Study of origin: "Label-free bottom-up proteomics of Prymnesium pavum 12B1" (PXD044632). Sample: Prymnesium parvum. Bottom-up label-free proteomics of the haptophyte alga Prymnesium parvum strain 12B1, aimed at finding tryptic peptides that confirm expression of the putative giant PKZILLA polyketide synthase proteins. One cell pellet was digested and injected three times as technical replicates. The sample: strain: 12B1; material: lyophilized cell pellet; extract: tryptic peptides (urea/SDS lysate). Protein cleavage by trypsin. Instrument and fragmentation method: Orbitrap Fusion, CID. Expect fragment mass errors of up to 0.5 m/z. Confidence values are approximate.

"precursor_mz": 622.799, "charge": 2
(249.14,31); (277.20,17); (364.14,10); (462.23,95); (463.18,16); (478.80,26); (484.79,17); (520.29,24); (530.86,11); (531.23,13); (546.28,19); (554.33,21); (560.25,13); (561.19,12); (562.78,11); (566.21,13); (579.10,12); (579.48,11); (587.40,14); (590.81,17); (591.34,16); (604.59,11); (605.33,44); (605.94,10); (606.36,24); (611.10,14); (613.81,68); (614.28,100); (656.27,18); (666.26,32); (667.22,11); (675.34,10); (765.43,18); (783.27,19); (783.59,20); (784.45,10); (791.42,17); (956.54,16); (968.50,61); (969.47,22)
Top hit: YLSSQGFPAM[Oxidation]K
Match probability: 90%
Other candidates: none close
Mods: oxidation on M10; Backbone bonds with an ion: 4 of 10; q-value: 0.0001; Protein match: PsbP C-terminal domain-containing protein (AB1Y20_006732, A0AB34IZ79); Residues: 64-74; Species: Prymnesium parvum; Order not fixed by the main ion series: Y1-L2, S4-Q5, G6-F7, P8-K11
Labelled peaks:
  249.14 a2
  277.20 b2
  364.14 b3
  462.23 y4
  463.18 y4 iso1
  484.79 y9^2+
  579.10 b5
  614.28 precursor-H2O^2+
  666.26 y6
  667.22 y6 iso1
  765.43 b7-H2O
  783.27 b7
  968.50 y9
  969.47 y9 iso1